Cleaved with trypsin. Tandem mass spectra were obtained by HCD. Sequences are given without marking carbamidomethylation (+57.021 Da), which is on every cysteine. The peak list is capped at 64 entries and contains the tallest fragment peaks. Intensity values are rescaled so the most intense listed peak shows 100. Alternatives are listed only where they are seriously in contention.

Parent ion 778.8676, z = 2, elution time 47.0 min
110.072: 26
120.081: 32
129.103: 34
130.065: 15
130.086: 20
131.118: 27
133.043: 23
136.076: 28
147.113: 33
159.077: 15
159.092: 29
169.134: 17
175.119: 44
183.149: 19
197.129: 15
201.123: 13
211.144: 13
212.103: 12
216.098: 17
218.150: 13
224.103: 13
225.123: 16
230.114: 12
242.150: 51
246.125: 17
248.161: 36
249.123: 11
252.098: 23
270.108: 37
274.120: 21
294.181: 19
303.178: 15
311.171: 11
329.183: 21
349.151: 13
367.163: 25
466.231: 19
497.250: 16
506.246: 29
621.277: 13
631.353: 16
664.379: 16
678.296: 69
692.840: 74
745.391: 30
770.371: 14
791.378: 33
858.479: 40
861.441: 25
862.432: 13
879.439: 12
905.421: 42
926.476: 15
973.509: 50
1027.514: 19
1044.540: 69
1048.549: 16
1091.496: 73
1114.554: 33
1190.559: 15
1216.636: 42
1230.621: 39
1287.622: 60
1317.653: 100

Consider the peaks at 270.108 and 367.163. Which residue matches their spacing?
The difference is 97.055, which corresponds to proline (P), residue mass 97.053.

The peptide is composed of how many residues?
The peptide has 14 residues.

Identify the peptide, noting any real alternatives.
* DGPPVWNIGDEETK (confidence 0.99)

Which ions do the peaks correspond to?
m/z 692.840: y12^2
m/z 1091.496: y9
m/z 678.296: y6
m/z 1287.622: y11
m/z 905.421: y8
m/z 270.108: b3
m/z 248.161: y2
m/z 129.103: y1-H2O
m/z 147.113: y1
m/z 791.378: y7
m/z 506.246: y4
m/z 159.092: imm(W)
m/z 367.163: b4
m/z 252.098: b3-H2O
m/z 130.086: y1-NH3
m/z 466.231: b5
m/z 294.181: PPV internal
m/z 497.250: PVWN internal
m/z 1190.559: y10
m/z 349.151: b4-H2O
m/z 621.277: y5
m/z 879.439: b8

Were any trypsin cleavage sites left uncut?
Missed cleavages: none.